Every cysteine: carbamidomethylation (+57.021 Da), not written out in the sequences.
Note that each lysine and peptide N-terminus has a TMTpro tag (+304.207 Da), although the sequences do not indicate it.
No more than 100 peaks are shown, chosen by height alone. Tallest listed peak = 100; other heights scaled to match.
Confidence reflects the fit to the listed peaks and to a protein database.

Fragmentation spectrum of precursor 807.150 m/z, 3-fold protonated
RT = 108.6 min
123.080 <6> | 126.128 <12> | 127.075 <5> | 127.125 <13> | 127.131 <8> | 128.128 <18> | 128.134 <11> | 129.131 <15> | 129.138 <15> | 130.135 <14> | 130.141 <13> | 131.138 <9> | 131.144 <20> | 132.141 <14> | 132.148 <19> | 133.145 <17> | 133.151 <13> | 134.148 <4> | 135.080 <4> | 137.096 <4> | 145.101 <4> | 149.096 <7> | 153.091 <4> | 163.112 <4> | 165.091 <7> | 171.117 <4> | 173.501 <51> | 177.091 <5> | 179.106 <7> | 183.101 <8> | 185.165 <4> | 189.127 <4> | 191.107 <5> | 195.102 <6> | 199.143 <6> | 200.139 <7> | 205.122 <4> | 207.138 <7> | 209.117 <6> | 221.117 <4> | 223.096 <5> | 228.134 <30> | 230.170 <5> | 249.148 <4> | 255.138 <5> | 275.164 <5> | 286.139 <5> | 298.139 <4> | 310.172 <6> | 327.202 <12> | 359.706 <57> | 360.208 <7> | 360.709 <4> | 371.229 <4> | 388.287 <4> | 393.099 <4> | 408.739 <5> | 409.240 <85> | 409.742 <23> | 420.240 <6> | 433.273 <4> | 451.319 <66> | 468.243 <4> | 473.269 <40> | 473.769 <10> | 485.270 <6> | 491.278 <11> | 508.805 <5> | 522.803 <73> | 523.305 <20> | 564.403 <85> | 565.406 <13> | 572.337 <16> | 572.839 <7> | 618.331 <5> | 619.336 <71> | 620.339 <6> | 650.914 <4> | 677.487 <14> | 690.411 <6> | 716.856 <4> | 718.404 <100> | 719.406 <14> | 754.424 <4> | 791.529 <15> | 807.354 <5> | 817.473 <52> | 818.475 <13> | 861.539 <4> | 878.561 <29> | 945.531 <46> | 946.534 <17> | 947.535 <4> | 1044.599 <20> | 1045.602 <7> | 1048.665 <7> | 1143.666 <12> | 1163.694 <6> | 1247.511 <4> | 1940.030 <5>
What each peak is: 126.128 [reporter ion]; 127.125 [reporter ion]; 127.131 [reporter ion]; 128.128 [reporter ion]; 128.134 [reporter ion]; 129.131 [reporter ion]; 129.138 [reporter ion]; 130.135 [reporter ion]; 130.141 [reporter ion]; 131.138 [reporter ion]; 131.144 [reporter ion]; 132.141 [reporter ion]; 132.148 [reporter ion]; 133.145 [reporter ion]; 133.151 [reporter ion]; 134.148 [reporter ion]; 199.143 [internal VV]; 200.139 [internal QV-28]; 228.134 [internal QV]; 286.139 [internal LDG]; 327.202 [internal QVV]; 420.240 [b1]; 451.319 [y1]; 473.269 [b2-18]; 491.278 [b2]; 564.403 [y2]; 565.406 [y2 13C]; 619.336 [b3]; 620.339 [b3 13C]; 677.487 [y3]; 690.411 [a4]; 718.404 [b4]; 719.406 [b4 13C]; 791.529 [y4]; 817.473 [b5]; 818.475 [b5 13C]; 861.539 [y5-17]; 878.561 [y5]; 945.531 [b6]; 946.534 [b6 13C]; 947.535 [b6 13C2]; 1044.599 [b7]; 1045.602 [b7 13C]; 1048.665 [y7]; 1143.666 [b8]; 1163.694 [y8]
Peptide: DAQVVQVVLDGLSNILK
How sure: 99%
Modified residues: only the fixed ones
Matched intensity: 62%
Cleavages seen: 15 of 16
Protein: Karyopherin subunit alpha 4 (Kpna4, F7FQB8)
Order taken from the database: G11-L12

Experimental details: In terms of species, the sample is from Rattus norvegicus. Conditions of this sample: material: whole brain. Digestion: trypsin. These are HCD spectra acquired on Orbitrap Fusion.